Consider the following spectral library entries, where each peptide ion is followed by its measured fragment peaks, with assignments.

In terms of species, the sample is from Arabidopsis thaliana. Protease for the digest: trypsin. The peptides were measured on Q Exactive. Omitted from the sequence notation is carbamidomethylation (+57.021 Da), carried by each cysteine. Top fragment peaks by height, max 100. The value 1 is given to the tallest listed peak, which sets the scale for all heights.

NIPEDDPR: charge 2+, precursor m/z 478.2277
70.0656 0.091 (imm(P))
72.0813 0.037
84.0444 0.013 (imm(E-H2O))
84.0811 0.024
86.0969 0.156 (imm(L/I))
88.0396 0.013 (imm(D))
129.1024 0.057
130.0860 0.021
136.0755 0.017
141.1020 0.037
147.1127 0.027
155.1179 0.069
175.1190 0.040 (y1)
183.1129 0.148
199.1068 0.027 (int PE-CO)
200.1393 0.669 (a2)
201.1233 0.109
211.1076 0.019 (b2-NH3)
227.1016 0.041 (int PE)
228.1338 0.077 (b2)
229.1188 0.016
242.1861 0.014
255.1449 0.023 (y2-NH3)
272.1714 1.000 (y2)
275.2068 0.025
338.1347 0.017
342.1290 0.017 (int PED)
363.7138 0.023
364.6648 0.060 (y6 2+)
388.2919 0.013
457.1563 0.255 (int PEDD)
468.7649 0.065
502.2244 0.017 (y4)
631.2715 0.015 (y5)
639.3901 0.015
725.4183 0.023
726.4209 0.051
728.3210 0.217 (y6)
Estimated confidence: 99%